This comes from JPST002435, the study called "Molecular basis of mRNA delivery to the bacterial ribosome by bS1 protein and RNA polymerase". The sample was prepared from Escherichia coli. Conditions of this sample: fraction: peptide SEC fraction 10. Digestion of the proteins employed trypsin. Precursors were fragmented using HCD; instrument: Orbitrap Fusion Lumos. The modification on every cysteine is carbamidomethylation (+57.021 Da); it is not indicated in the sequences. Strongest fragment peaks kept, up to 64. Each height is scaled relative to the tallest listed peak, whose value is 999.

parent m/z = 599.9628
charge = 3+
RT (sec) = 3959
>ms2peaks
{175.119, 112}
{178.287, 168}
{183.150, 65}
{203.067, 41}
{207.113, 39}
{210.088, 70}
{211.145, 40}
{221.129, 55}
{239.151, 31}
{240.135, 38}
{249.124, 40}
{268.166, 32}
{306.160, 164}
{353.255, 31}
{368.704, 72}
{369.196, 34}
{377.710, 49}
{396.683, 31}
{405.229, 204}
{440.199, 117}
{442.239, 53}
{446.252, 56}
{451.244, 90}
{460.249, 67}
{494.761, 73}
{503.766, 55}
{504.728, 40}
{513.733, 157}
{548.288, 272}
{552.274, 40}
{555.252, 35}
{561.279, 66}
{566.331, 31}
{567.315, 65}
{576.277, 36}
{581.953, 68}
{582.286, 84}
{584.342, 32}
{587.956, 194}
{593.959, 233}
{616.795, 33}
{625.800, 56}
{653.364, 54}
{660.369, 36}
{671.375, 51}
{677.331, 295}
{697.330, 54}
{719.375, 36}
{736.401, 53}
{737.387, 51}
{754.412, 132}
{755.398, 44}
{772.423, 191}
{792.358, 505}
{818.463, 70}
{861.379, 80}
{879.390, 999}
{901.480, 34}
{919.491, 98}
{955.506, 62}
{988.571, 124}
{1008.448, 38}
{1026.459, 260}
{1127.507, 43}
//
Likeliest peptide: QKVDLSTFSDEE[Methyl]VMR
How sure: 0.90
Modifications: methylation on E12
Formula: C76H124N20O28S
Precursor mass error: +2.8 ppm
Share of listed intensity explained: 78%
Backbone bonds with an ion: 10 of 14
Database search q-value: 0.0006
Source protein: DNA-directed RNA polymerase subunit beta (rpoB, P0A8V4)
Position in protein: 1157-1171
Neutral mass: 1796.867 Da
Identified fragments:
y1 175.119
y2 306.160
y3 405.229
y4 548.288
y5 677.331
y6 792.358
y6++ 396.683
y7 879.390
y7++ 440.199
y8 1026.459
y8++ 513.733
y9 1127.507
b5 584.342
b6 671.375
b7 772.423
b8 919.491
b8++ 460.249
b9++ 503.766
b10++ 561.279
b11++ 625.800
b12++ 697.330
y7-H2O 861.379
y8-H2O 1008.448
y8-H2O++ 504.728
y9-H2O++ 555.252
b2-H2O 239.151
b2-NH3 240.135
b5-H2O 566.331
b5-NH3 567.315
b6-H2O 653.364
b7-H2O 754.412
b7-NH3 755.398
b7-H2O++ 377.710
b8-H2O 901.480
b8-H2O++ 451.244
b9-H2O++ 494.761
b10-H2O++ 552.274
b11-H2O++ 616.795
prec-H2O+++ 593.959
int(SD) 203.067
int(TF-CO) 221.129
int(TF) 249.124